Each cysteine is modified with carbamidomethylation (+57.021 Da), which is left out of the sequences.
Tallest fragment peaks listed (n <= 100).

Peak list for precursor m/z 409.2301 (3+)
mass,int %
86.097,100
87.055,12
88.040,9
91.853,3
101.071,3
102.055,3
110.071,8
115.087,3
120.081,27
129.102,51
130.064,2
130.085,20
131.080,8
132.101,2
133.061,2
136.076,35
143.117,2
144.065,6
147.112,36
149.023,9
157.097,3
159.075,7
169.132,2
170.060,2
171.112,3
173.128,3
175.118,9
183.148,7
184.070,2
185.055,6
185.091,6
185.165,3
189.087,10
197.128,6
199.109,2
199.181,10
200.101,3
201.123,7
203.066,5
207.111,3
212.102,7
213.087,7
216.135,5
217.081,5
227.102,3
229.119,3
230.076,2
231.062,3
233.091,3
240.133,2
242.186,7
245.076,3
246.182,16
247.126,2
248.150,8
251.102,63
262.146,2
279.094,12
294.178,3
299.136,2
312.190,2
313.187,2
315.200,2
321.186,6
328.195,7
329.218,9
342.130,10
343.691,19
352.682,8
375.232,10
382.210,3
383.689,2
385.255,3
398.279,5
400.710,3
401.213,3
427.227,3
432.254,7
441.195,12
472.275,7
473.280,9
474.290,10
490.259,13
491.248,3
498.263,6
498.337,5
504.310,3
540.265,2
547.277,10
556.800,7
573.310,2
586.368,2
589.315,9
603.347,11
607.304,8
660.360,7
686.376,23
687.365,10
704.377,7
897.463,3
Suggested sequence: IKSPNPDEVVK
Conf.: confident
Calculated monoisotopic mass: 1224.6714 Da
Protein's organism: Saccharomyces cerevisiae
Observed mass: 1224.668 Da
Order not shown by the fragments: none
Fragment ions:
immonium L/I	86.097
immonium N	87.055
immonium D	88.040
immonium E	102.055
y1-H2O	129.102
y1-NH3	130.085
y1	147.112
y3 2+	173.128
b2	242.186
y2	246.182
b5-NH3 2+	262.146
int(SPN)	299.136
b3-NH3	312.190
int(KSP)	313.187
b3	329.218
int(PDE)	342.130
y6 2+	343.691
y7 2+	400.710
y7 2+ iso1	401.213
int(KSPN)	427.227
int(PDEV)	441.195
y4	474.290
int(PDEVV)	540.265
y10 2+	556.800
y5	589.315
y6	686.376
y8	897.463

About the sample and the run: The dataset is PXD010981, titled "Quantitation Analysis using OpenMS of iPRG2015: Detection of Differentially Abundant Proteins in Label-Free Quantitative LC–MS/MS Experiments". The sample under study is from Saccharomyces cerevisiae. Yeast tryptic digest (200 ng) spiked with six protein digests; reduced, iodoacetamide-alkylated, trypsin digested; 110 min C18 nanoLC gradient on Easy-nLC 1000; Q Exactive DDA top-10 HCD, profile mode. Recorded for this sample: strain: S288c (ATCC 204508); material: tryptic digest of whole cells with spiked-in protein digests; spike-in mixture: sample 1. The enzyme used for digestion was trypsin. The mass spectrometer used was Q Exactive, with HCD as the fragmentation method.